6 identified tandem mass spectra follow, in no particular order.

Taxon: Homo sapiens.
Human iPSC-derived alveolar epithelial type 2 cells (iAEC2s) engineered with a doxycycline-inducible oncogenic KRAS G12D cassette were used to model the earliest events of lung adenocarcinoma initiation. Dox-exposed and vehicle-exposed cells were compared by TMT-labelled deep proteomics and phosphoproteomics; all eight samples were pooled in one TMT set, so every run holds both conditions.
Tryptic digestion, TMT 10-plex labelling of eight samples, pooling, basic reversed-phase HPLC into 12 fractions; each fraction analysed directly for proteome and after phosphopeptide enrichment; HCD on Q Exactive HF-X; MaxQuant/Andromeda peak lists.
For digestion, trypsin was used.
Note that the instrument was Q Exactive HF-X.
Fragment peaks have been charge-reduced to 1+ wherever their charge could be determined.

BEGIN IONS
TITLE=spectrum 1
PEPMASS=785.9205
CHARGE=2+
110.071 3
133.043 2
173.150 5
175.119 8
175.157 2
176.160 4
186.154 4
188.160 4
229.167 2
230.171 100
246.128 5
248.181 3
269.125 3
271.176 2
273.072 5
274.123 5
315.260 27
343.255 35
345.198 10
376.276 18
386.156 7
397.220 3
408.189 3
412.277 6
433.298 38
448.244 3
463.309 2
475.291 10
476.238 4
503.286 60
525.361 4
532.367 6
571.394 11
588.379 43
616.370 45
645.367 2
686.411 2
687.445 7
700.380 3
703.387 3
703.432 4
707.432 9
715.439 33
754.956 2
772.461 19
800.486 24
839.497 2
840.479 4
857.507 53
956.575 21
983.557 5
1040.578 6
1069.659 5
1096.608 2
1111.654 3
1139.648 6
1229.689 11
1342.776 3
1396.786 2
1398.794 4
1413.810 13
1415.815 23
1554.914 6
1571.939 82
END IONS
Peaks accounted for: 376.276 y1 | 463.309 y2 | 707.432 y4 | 345.198 b1 | 476.238 b2 | 448.244 a2 | 230.171 whole tag
What it could be:
- [TMT6plex]-DMPYQPFSK[TMT6plex] - 90%

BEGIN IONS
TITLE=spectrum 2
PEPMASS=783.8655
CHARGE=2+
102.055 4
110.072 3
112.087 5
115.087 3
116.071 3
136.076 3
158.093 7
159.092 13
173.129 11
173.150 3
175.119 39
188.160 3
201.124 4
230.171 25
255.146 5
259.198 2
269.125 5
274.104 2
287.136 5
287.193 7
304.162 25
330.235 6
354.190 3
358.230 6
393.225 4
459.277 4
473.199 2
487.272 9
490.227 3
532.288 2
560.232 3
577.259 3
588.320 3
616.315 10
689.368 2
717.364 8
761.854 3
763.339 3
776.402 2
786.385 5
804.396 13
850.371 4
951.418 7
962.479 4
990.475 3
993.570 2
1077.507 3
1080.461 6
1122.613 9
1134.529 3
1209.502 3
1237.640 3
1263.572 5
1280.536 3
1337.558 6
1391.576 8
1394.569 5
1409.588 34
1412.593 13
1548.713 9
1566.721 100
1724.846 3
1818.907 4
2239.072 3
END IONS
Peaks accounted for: 175.119 y1 | 304.162 y2 | 490.227 y4 | 577.259 y5 | 763.339 y6 | 850.371 y7 | 951.418 y8 | 1080.461 y9 | 1209.502 y10 | 1280.536 y11 | 287.193 b1 | 358.230 b2 | 487.272 b3 | 616.315 b4 | 717.364 b5 | 804.396 b6 | 990.475 b7 | 1077.507 b8 | 1134.529 b9 | 1263.572 b10 | 158.093 y1-NH3 | 287.136 y2-NH3 | 473.199 y4-NH3 | 560.232 y5-NH3 | 786.385 b6-H2O | 259.198 a1 | 330.235 a2 | 459.277 a3 | 588.320 a4 | 689.368 a5 | 776.402 a6 | 962.479 a7 | 1566.721 parent | 274.104 internal-SGE | 102.055 E immonium | 112.087 R-NH3 immonium | 159.092 W immonium | 230.171 whole tag
What it could be:
- [TMT6plex]-GAEETSWSGEER - 99%

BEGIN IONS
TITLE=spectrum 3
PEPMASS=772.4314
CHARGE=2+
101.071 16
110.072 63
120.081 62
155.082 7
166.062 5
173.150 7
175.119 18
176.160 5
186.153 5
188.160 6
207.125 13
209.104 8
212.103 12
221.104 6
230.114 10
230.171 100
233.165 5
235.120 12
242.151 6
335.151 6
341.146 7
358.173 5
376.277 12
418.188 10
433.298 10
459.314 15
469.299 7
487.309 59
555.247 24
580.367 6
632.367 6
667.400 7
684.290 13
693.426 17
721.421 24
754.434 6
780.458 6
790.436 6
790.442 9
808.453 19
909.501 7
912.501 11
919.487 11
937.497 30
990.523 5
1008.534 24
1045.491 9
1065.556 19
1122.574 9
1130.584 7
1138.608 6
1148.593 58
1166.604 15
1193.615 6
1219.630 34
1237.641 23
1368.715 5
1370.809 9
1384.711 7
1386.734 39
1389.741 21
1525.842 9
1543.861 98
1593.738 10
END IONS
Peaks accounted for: 376.277 y1 | 433.298 y2 | 580.367 y3 | 667.400 y4 | 754.434 y5 | 912.501 y7 | 1370.809 y9 | 632.367 b3 | 790.436 b5 | 1543.861 parent | 120.081 F immonium | 230.171 whole tag
What it could be:
- [Acetyl]-MTK[TMT6plex]GTSSFGK[TMT6plex] - 90%

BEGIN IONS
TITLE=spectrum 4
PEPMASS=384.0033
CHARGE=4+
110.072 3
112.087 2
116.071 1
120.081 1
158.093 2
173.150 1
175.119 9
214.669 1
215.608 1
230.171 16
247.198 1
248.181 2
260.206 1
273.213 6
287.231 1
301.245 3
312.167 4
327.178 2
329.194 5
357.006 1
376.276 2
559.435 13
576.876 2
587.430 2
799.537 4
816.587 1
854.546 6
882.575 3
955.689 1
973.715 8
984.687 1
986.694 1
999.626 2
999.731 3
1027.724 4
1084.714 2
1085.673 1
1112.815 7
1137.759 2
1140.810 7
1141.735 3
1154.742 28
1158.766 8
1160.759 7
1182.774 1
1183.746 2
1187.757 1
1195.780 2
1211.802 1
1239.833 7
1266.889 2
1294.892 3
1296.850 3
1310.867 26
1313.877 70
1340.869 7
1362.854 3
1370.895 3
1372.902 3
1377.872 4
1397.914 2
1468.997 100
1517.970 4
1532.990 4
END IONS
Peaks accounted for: 175.119 y1 | 329.194 y3 | 799.537 y5 | 587.430 b1 | 158.093 y1-NH3 | 312.167 y3-NH3 | 882.575 y6-CH4SO | 1027.724 b3-CH4SO | 1140.810 b4-CH4SO | 1187.757 b4-NH3 | 1340.869 b6-H2O | 559.435 a1 | 1532.990 parent | 112.087 R-NH3 immonium | 230.171 whole tag
What it could be:
- [TMT6plex]-K[TMT6plex]M[Oxidation]K[TMT6plex]LPGR - 90%

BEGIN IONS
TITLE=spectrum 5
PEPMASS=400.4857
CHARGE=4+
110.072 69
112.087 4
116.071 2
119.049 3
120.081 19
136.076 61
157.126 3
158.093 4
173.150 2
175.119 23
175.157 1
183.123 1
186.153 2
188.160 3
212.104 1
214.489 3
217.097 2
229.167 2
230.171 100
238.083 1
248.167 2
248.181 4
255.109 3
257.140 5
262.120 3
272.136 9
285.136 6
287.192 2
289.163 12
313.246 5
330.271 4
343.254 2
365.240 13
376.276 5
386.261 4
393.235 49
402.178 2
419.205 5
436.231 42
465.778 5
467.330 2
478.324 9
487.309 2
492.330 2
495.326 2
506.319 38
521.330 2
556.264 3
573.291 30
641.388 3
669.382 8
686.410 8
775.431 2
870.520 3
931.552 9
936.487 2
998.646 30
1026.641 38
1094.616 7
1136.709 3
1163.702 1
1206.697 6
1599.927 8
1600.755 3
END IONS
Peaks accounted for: 175.119 y1 | 289.163 y2 | 436.231 y3 | 573.291 y4 | 465.778 y5++ | 1206.697 y7 | 393.235 b1 | 506.319 b2 | 669.382 b3 | 1026.641 b4 | 1163.702 b5 | 158.093 y1-NH3 | 272.136 y2-NH3 | 419.205 y3-NH3 | 556.264 y4-NH3 | 365.240 a1 | 478.324 a2 | 641.388 a3 | 998.646 a4 | 257.140 internal-HF-CO | 262.120 internal-FN | 285.136 internal-HF | 467.330 internal-K[TMT6plex]H-CO | 495.326 internal-K[TMT6plex]H | 521.330 internal-YK[TMT6plex] | 110.072 H immonium | 112.087 R-NH3 immonium | 120.081 F immonium | 136.076 Y immonium | 230.171 whole tag
What it could be:
- [TMT6plex]-YLYK[TMT6plex]HFNR - 99%

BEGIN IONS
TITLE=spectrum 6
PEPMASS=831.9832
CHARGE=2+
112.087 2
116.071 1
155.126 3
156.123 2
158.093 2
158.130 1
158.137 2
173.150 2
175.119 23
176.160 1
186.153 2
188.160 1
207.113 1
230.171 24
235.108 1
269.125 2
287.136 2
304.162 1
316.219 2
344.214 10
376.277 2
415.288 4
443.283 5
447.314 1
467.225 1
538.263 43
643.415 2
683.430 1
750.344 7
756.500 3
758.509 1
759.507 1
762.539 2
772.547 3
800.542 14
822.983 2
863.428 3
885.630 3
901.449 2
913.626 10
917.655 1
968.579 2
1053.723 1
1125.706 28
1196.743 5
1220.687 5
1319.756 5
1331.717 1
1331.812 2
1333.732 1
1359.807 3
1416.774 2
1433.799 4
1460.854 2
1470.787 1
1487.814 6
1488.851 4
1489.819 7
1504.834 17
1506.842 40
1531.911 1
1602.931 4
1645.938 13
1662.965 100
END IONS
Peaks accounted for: 175.119 y1 | 304.162 y2 | 467.225 y3 | 538.263 y4 | 750.344 y6 | 863.428 y7 | 1220.687 y8 | 1319.756 y9 | 344.214 b1 | 443.283 b2 | 800.542 b3 | 913.626 b4 | 1125.706 b6 | 1196.743 b7 | 1359.807 b8 | 1488.851 b9 | 158.093 y1-NH3 | 287.136 y2-NH3 | 316.219 a1 | 415.288 a2 | 772.547 a3 | 885.630 a4 | 1331.812 a8 | 1460.854 a9 | 822.983 parent-H2O++ | 1662.965 parent | 207.113 internal-AY-CO | 235.108 internal-AY | 683.430 internal-K[TMT6plex]LPD | 112.087 R-NH3 immonium | 230.171 whole tag
What it could be:
- [TMT6plex]-NVK[TMT6plex]LPDAYER - 99%